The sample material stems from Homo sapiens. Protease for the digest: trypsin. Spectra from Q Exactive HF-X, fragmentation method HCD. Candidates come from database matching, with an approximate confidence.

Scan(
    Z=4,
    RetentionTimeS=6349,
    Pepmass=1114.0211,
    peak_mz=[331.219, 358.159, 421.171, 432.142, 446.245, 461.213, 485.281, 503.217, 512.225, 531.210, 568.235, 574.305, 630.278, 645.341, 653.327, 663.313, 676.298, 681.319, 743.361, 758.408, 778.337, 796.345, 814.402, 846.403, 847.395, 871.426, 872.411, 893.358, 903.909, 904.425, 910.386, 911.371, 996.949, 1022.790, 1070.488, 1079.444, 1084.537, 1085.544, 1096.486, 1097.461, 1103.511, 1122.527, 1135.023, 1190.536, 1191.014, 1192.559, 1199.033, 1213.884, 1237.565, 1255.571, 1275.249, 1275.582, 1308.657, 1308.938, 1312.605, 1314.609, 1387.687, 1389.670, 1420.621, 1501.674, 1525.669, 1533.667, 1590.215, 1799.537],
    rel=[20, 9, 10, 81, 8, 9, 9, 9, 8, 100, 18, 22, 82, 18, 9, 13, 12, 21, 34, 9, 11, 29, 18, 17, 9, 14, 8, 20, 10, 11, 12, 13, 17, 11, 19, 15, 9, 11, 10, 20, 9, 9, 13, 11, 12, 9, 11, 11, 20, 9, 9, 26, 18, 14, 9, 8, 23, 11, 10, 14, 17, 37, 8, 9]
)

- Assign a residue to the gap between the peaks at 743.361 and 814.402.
  The gap amounts to 71.041; the matching residue is alanine (A) at residue mass 71.037.

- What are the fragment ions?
  331.219 y2, 446.245 y3, 676.298 y5, 512.225 y8^2+, 1237.565 y10, 846.403 y15^2+, 903.909 y16^2+, 996.949 y17^2+, 1070.488 y18^2+, 1135.023 y19^2+, 1199.033 y20^2+, 1255.571 y21^2+, 1312.605 y22^2+, 1420.621 y24^2+, 1533.667 y26^2+, 1022.790 y26^3+, 1590.215 y27^2+, 1213.884 y32^3+, 1275.249 y34^3+, 432.142 b3, 531.210 b4, 630.278 b5, 743.361 b6, 814.402 b7, 871.426 b8, 1387.687 b13, 503.217 y8-H2O^2+, 1190.536 y20-NH3^2+, 358.159 int. EEV, 1275.582 y34^3+ iso1

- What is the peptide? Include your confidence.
  [+42.0106]-MEEVVIAGMSGKLPESENLQEFWDNLIGGVDM[+15.9949]VTDDDRR
Estimated probability: 99%

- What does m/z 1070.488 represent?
  You are looking at y18^2+ at m/z 1070.488, which corresponds to the last 18 residues (FWDNLIGGVDMVTDDDRR), charge 2+.

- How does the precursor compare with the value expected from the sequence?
  -0.2 ppm, based on a calculated m/z of 1114.0213.